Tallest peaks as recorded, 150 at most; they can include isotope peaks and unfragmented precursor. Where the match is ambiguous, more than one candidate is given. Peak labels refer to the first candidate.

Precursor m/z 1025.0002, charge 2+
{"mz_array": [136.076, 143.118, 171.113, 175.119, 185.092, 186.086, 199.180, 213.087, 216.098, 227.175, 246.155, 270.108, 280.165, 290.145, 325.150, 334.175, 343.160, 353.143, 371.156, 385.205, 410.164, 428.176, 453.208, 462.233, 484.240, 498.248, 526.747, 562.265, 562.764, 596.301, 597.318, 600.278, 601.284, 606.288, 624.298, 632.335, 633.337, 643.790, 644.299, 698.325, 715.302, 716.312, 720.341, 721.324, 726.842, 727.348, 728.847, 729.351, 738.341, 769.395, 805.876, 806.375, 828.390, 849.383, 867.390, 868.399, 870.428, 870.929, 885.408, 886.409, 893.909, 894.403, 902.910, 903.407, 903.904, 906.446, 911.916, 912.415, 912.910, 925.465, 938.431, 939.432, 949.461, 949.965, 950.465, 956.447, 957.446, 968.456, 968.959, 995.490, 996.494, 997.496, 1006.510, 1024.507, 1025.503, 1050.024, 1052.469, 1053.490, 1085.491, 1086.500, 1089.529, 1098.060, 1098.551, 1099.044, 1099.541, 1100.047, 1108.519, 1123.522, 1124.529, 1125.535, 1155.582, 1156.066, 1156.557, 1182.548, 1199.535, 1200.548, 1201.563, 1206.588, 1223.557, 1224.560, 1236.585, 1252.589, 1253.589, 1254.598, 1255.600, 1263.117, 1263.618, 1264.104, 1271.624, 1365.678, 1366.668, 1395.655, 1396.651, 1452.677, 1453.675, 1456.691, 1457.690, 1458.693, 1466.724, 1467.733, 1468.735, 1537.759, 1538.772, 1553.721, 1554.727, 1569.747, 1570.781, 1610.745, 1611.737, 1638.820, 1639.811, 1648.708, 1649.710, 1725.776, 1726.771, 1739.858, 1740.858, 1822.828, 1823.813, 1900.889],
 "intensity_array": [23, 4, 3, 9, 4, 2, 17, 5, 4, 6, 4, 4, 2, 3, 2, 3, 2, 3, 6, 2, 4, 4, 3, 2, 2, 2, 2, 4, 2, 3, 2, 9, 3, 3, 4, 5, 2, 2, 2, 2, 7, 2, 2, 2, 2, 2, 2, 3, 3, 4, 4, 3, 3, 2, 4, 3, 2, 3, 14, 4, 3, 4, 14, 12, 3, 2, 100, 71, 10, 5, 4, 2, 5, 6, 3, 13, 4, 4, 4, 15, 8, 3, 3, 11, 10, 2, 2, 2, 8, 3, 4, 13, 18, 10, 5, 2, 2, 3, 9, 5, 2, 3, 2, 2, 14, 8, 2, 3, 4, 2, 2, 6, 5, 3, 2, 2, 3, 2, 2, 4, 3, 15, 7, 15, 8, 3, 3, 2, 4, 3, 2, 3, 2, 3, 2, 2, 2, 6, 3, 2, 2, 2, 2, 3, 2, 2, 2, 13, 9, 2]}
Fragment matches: 175.119 -> y1 +R | 290.145 -> y2 +D | 453.208 -> y3 +Y | 600.278 -> y4 +F | 715.302 -> y5 +D | 828.390 -> y6 +L | 885.408 -> y7 +G | 956.447 -> y8 +A | 1085.491 -> y9 +E | 1199.535 -> y10 +N | 1395.655 -> y12 +PV | 698.325 -> y12++ | 1452.677 -> y13 +G | 726.842 -> y13++ | 1553.721 -> y14 +T | 1610.745 -> y15 +G | 805.876 -> y15++ | 1725.776 -> y16 +D | 1822.828 -> y17 +P | 911.916 -> y17++ | 968.456 -> y18++ +I | 227.175 -> b2 +II | 597.318 -> b6 | 938.431 -> y8-H2O | 902.910 -> y17-H2O++ | 199.180 -> a2 | 185.092 -> int. PD-CO | 213.087 -> int. PD | 216.098 -> int. GTG | 270.108 -> int. PDG | 325.150 -> int. VNE-H2O | 343.160 -> int. VNE | 371.156 -> int. PDGT | 428.176 -> int. PDGTG | 136.076 -> imm. Y | 601.284 -> y4 M+1 | 716.312 -> y5 M+1 | 727.348 -> y13++ M+1 | 806.375 -> y15++ M+1 | 886.409 -> y7 M+1 | 903.407 -> y17-H2O++ M+1 | 903.904 -> y17-H2O++ M+2 | 912.415 -> y17++ M+1 | 912.910 -> y17++ M+2 | 939.432 -> y8-H2O M+1 | 957.446 -> y8 M+1 | 968.959 -> y18++ M+1 | 1086.500 -> y9 M+1 | 1200.548 -> y10 M+1 | 1396.651 -> y12 M+1 | 1453.675 -> y13 M+1 | 1554.727 -> y14 M+1 | 1611.737 -> y15 M+1 | 1726.771 -> y16 M+1
Best hit: IIPDGTGPVNEAGLDFYDR, near certain
Modified residues: none
Monoisotopic mass: 2047.9851 Da
Backbone bonds with an ion: 17 of 18
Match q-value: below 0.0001
Order not fixed by the main ion series: P8-V9
Likely co-fragmented peptide: GIYPEGMHTTIANALNTDPSISATTATLQEPEHGLSEAR (4+), giving 171.113 -> b2 | 246.155 -> y2 | 334.175 -> b3 | 462.233 -> y4 | 632.335 -> y6 | 769.395 -> y7 | 995.490 -> y9 | 1124.529 -> y10 | 1252.589 -> y11 | 1365.678 -> y12 | 1456.691 -> b14 | 1466.724 -> y13 | 1537.759 -> y14 | 1739.858 -> y16

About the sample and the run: The peptides come from proteins digested with trypsin. Fragmentation: HCD; instrument: Orbitrap Exploris 480.